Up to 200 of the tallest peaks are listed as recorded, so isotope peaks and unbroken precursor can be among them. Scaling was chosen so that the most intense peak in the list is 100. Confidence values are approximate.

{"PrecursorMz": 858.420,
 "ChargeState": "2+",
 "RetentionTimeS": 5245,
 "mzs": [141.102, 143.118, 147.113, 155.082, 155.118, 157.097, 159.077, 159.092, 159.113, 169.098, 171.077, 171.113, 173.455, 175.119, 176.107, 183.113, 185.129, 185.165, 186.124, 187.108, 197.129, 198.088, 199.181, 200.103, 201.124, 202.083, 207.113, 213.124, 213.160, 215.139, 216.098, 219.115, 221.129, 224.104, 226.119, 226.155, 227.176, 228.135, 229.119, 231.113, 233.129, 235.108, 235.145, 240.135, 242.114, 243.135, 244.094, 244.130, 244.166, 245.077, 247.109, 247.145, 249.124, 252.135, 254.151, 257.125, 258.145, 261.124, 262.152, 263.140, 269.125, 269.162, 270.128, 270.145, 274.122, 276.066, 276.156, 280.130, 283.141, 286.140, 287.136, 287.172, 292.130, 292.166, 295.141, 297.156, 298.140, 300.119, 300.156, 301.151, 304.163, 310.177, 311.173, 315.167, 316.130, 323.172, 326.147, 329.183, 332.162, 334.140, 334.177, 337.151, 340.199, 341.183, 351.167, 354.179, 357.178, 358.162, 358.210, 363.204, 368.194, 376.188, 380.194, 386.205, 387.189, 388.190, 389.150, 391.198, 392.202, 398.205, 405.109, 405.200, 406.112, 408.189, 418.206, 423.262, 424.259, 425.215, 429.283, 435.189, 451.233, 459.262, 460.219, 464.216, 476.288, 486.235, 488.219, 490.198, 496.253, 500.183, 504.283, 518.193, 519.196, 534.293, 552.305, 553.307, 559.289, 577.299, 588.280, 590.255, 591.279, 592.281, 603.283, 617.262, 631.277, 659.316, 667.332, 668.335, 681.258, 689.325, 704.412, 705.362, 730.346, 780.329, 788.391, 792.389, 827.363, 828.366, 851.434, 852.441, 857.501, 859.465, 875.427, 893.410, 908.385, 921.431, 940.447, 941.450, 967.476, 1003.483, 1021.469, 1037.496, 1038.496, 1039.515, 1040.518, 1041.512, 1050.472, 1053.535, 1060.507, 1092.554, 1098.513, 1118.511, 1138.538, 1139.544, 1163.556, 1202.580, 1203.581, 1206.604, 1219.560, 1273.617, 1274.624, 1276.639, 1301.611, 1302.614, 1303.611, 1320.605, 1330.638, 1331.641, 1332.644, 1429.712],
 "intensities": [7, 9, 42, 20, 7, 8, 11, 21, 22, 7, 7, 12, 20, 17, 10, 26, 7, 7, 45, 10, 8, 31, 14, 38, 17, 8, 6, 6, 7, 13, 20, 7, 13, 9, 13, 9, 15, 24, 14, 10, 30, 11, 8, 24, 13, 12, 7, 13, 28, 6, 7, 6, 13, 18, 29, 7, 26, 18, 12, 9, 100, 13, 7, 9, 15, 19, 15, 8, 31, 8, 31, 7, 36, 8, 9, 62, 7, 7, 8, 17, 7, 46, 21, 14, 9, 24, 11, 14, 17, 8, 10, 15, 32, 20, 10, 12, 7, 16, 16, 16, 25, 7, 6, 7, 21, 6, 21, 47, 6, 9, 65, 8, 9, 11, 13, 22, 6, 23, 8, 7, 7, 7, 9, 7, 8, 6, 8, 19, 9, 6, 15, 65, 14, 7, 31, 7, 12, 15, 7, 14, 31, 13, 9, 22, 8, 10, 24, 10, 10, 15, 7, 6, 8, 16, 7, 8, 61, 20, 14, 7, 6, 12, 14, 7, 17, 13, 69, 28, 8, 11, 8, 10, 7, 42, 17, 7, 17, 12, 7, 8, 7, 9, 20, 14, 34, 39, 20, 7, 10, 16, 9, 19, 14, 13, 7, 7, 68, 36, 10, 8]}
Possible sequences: {"AGASVGAYVIC(cam)DEIYK": "99%"}
Share of listed intensity explained: 42%
Bond coverage: 13 of 15
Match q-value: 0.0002
Source protein: 8-amino-7-oxononanoate synthase (bioF, D5RDM5)
Residues: 227-242
Observed mass: 1714.825 Da
Residues whose order the peaks leave open: A1-A3
Peaks accounted for:
269.125 → b4-H2O
940.447 → y7
1330.638 → y11
405.109 → internal C(cam)DE
518.193 → internal IC(cam)DE
827.363 → y6
391.198 → internal VGAY
310.177 → y2
1039.515 → y8
147.113 → y1
1202.580 → y9
200.103 → b3
292.130 → internal GAY
1331.641 → y11+i
552.305 → y4
287.136 → b4
198.088 → internal GAS-H2O
941.450 → y7+i
258.145 → internal ASV
368.194 → b5-H2O
228.135 → internal VGA
240.135 → internal ASV-H2O
667.332 → y5
425.215 → b6-H2O
423.262 → y3
389.150 → internal IC(cam)D
828.366 → y6+i
216.098 → internal GAS
1203.581 → y9+i
1040.518 → y8+i
358.162 → internal DEI
358.210 → a5
1273.617 → y10
315.167 → internal GASV
519.196 → internal IC(cam)DE+i
226.119 → internal SVG-H2O
244.130 → internal SVG
1332.644 → y11+2i
334.177 → internal AYV
668.335 → y5+i
659.316 → b8-H2O
496.253 → b7-H2O
1274.624 → y10+i
406.112 → internal C(cam)DE+i
488.219 → internal VIC(cam)D
1429.712 → y12
292.166 → y2-H2O
534.293 → y4-H2O
553.307 → y4+i
386.205 → b5
270.128 → b4-H2O+i
392.202 → internal VGAY+i

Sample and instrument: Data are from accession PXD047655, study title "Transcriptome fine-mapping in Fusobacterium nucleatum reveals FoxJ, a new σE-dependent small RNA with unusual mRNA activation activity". Sampled organism(s): Fusobacterium nucleatum subsp. nucleatum ATCC 23726. Sample details: strain: ATCC 23726; material: cells; genome: NZ_CP028109.1. Peptides were produced with trypsin as the protease. The instrument in this experiment was Orbitrap Fusion; ions were fragmented by HCD.